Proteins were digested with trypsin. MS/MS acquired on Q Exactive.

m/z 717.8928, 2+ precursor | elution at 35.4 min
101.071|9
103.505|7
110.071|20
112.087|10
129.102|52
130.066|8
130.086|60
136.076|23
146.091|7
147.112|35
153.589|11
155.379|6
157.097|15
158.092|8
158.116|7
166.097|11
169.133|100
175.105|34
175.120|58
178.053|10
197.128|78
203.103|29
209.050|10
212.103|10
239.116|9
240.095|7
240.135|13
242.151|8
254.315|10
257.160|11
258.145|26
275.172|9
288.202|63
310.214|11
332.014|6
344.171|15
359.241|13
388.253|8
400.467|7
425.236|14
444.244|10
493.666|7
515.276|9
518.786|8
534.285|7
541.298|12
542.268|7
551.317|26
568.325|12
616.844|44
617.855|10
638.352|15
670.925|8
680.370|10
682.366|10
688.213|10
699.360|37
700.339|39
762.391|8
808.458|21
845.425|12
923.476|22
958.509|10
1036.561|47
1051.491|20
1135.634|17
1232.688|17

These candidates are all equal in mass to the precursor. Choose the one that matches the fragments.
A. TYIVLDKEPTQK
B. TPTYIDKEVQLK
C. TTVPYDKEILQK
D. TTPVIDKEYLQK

D, peptide TTPVIDKEYLQK. Ion types: b and y; matched: 4 for A, 4 for B, 8 for C and 14 for D.

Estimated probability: 0.99
Ion assignments: y1 +K 147.112 | y2 +Q 275.172 | y3 +L 388.253 | y4 +Y 551.317 | y5 +E 680.370 | y6 +K 808.458 | y7 +D 923.476 | y8 +I 1036.561 | y8 2+ 518.786 | y9 +V 1135.634 | y9 2+ 568.325 | y10 +P 1232.688 | y10 2+ 616.844 | b2 +TT 203.103 | y1-H2O 129.102 | y1-NH3 130.086 | y2-H2O 257.160 | y2-NH3 258.145 | y4-NH3 534.285 | b9-H2O 2+ 515.276 | a2 175.105 | internal PVI 310.214 | internal PVID 425.236 | imm Q 101.071 | imm Y 136.076